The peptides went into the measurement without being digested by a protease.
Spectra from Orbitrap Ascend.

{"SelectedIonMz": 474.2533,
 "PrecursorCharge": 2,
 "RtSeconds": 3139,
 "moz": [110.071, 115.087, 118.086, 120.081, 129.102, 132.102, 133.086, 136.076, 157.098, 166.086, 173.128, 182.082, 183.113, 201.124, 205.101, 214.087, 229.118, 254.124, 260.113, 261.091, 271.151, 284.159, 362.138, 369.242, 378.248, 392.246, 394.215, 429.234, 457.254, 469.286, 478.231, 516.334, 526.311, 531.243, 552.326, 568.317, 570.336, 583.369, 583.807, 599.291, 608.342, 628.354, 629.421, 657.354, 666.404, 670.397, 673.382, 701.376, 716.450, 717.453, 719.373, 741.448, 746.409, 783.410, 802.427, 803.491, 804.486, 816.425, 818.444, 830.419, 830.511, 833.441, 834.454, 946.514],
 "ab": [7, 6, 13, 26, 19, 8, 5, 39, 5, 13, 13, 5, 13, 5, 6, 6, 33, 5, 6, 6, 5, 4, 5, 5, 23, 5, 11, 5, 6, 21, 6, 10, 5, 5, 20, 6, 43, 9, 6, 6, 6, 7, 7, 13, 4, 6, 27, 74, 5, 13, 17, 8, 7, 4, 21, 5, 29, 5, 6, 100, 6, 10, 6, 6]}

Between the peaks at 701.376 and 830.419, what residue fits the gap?
The match is glutamate (E): gap 129.043, residue mass 129.043.

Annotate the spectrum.
y1 +V at 118.086; b2 +NR at 271.151; b4 +VV at 469.286; b5 +T at 570.336; b6 +M at 701.376; b7 +E at 830.419; y2-H2O at 229.118; y7-NH3 at 816.425; b2-NH3 at 254.124; b5-H2O at 552.326; a6 at 673.382; a7 at 802.427; internal TME at 362.138

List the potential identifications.
NRVVTMEV
Probability: 0.99
Other candidates: n/a

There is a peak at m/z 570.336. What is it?
m/z 570.336 is labelled b5, which refers to the first 5 residues (NRVVT), charge 1+.

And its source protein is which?
Copine-1 (CPNE1, Q99829), residues 137 to 144.

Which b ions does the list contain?
b2, b4, b5, b6 and b7.

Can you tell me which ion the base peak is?
mz=830.419; ion=b7; description=the first 7 residues (NRVVTME), charge 1+